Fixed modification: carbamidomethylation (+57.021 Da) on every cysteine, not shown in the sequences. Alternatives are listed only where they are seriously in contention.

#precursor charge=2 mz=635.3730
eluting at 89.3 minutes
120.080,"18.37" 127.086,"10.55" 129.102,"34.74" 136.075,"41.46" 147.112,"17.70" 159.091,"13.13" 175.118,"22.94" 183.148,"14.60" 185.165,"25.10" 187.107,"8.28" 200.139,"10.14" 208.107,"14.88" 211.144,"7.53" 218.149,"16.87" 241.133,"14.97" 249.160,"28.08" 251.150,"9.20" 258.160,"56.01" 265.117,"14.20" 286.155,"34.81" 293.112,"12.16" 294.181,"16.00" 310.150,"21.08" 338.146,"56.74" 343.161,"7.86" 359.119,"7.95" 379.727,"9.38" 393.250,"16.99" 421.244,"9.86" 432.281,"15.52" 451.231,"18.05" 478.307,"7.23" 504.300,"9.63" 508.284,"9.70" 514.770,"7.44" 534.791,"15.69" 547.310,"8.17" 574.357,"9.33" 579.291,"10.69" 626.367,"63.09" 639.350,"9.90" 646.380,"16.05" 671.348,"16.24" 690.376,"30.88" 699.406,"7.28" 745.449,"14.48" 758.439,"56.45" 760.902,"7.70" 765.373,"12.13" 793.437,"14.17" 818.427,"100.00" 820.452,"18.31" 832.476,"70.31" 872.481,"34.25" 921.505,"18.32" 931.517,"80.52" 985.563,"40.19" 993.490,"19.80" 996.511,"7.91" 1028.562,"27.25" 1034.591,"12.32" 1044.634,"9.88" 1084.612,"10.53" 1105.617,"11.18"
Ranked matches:
1. QPLVSVVDTIAK [very strong, 99%]
Modifications: none; Molecular formula: C57H100N14O18; Theoretical neutral mass: 1268.7340 Da; Share of listed intensity explained: 27%; Cleavages seen: 8 of 11; Protein: V-type proton ATPase subunit C 2 (ATP6V1C2, Q8NEY4); Precursor neutral mass: 1268.731 Da
Ion assignments: 147.112 = y1, 218.149 = y2, 432.281 = y4, 547.310 = y5, 646.380 = y6, 745.449 = y7, 832.476 = y8, 1044.634 = y10, 129.102 = y1-H2O, 200.139 = y2-H2O, 208.107 = b2-H2O, 421.244 = b4-NH3, 508.284 = b5-NH3, 820.452 = b8-H2O, 921.505 = b9-H2O, 1034.591 = b10-H2O, 1105.617 = b11-H2O, 626.367 = precursor-H2O++

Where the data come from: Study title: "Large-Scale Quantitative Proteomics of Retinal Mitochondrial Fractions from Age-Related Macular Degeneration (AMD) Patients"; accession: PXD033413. Source organism: Homo sapiens. Sample conditions: material: retinal pigment epithelium, organelle-enriched fraction; clinical group: no AMD (Minnesota Grading System stage 1). Proteins were digested with trypsin. Acquired on Orbitrap Fusion Lumos.